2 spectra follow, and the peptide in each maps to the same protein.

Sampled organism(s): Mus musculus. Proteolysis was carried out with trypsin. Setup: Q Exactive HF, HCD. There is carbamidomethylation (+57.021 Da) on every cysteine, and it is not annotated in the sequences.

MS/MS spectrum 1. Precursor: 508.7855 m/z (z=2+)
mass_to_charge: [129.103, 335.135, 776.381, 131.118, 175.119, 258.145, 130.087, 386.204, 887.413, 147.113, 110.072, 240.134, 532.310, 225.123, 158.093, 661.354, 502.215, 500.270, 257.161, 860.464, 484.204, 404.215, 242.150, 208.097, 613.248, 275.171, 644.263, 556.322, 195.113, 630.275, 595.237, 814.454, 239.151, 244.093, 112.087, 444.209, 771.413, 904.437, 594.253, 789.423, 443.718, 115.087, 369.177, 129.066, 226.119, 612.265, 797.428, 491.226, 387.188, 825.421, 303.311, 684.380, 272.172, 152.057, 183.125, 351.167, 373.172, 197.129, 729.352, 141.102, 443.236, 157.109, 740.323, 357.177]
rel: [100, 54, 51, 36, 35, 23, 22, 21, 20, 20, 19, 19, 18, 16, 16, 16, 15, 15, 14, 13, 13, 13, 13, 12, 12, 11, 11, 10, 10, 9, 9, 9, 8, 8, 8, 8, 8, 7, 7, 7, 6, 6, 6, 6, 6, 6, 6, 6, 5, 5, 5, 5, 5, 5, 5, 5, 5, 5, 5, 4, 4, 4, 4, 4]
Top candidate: RAQSLQSAR - 99%
Fragment annotation: 175.12 y1+; 158.09 y1-NH3+; 500.27 parent-NH3++; 860.46 y8+; 556.32 b5+; 112.09 imm(R-NH3); 771.41 b7+; 789.42 y7+; 825.42 b8-NH3+; 684.38 b6+; 443.24 b4+; 157.11 y1-H2O+

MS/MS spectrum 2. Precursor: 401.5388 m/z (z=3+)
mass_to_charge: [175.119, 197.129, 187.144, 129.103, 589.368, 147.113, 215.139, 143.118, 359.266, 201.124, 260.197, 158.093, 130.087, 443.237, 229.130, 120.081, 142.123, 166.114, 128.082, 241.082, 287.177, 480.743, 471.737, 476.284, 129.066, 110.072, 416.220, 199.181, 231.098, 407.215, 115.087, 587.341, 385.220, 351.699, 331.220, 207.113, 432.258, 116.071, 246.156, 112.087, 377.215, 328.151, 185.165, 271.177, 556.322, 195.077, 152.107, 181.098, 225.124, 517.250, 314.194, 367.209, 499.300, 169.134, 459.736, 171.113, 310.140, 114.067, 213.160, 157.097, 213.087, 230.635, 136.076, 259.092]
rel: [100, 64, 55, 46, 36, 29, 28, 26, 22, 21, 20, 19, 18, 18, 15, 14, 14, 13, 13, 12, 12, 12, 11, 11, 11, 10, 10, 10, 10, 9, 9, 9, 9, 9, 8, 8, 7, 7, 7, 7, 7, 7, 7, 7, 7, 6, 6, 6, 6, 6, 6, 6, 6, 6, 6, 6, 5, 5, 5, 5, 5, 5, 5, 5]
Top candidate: ELEEEIERR - 99%
Fragment annotation: 175.12 y1+; 215.14 a2+; 158.09 y1-NH3+; 443.24 y3-NH3+; 166.11 y2++; 287.18 y4++; 480.74 y7++; 471.74 y7-H2O++; 416.22 y6++; 407.22 y6-H2O++; 351.70 y5++; 331.22 y2+; 112.09 imm(R-NH3); 556.32 y4-NH3+; 225.12 b2-H2O+; 314.19 y2-NH3+; 230.64 y3++

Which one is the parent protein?
Periplakin (Ppl, Q9R269).